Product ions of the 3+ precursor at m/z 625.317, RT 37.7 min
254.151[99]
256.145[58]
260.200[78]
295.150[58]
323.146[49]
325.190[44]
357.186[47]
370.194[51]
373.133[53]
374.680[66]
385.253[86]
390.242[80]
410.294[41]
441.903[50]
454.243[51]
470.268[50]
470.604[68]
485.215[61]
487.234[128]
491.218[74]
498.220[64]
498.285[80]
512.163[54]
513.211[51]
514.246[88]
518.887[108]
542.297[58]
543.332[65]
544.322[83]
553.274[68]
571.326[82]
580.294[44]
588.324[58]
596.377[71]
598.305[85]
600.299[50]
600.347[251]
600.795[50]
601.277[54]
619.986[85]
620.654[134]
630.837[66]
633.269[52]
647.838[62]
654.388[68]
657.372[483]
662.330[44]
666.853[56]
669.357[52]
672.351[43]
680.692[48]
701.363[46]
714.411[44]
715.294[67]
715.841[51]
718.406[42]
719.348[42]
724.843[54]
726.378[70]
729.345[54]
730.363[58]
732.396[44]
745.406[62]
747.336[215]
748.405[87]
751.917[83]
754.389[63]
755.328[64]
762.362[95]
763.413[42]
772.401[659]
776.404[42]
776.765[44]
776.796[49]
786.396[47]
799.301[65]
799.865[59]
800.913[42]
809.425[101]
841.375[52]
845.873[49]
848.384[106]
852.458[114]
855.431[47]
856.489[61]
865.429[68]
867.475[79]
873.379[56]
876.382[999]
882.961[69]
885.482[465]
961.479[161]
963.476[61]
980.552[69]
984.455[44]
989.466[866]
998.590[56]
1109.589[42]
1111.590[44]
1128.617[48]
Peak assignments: y2 (260.200), y4 (543.332), y5 (600.347), y6 (657.372), y7 (772.401), y8 (885.482), b3 (357.186), b7 (747.336), b8 (876.382), b9 (989.466), y7-18 (754.389), y8-18 (867.475), y9-18 (980.552), y10-18 (1109.589), b7-18 (729.345), b11-18^2+ (600.299), b16-18^2+ (855.431), a7 (719.348), a8 (848.384), internal GPWL (454.243), b11-18^2+ isotope (600.795)
Likeliest peptide: AREEFGGELIDGGPWLK, 99%
Modifications: none
Elemental formula: C85H128N22O26
Cleavages seen: 9 of 16
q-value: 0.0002
Source protein: Isocitrate dehydrogenase [NADP] (icd, P08200)
Order taken from the database: A1-E3, E4-G7, P14-W15, L16-K17

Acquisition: Species in the dataset: Saccharomyces cerevisiae and Escherichia coli str. K-12 substr. W3110. Experimental condition: extract: newly synthesised protein eluate (amino acid-blocked streptavidin beads). Proteolysis: trypsin. MS used: Bruker Daltonics timsTOF series.